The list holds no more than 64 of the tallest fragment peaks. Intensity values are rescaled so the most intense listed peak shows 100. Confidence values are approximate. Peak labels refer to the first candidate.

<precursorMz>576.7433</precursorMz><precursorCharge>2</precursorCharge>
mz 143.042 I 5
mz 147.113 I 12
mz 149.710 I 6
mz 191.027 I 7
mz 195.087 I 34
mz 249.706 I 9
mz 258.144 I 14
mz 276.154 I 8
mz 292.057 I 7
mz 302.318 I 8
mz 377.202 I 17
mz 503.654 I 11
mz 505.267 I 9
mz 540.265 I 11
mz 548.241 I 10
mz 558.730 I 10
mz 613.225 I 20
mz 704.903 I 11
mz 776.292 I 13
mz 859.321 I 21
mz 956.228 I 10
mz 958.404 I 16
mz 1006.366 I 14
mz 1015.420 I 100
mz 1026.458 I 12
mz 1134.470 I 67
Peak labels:
147.11: y1
195.09: b2
258.14: y2-H2O
276.15: y2
377.20: y3
540.27: y4
613.23: b6
776.29: b7
859.32: b8-H2O
958.40: y8
1006.37: b9
1015.42: y9
Leading candidate: HGSDSEYTEK
ID confidence: almost certain, 99%
Other contenders: none close
Modifications: none
Molecular formula: C47H69N13O21
Calculated mass: 1151.4731 Da
Error: -0.9 ppm
Share of listed intensity explained: 60%
Bond coverage: 6 of 9
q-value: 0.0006
Taxon: Homo sapiens
Measured neutral mass: 1151.472 Da

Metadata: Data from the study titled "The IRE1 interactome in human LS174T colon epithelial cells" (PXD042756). The sample originates from Homo sapiens. Recorded for this sample: strain: LS174T; material: colon epithelial cell line. The digest was prepared with trypsin. Instrument used: Q Exactive. These are deconvoluted peaks, so an ion of higher charge, the precursor included, can appear at its 1+ m/z.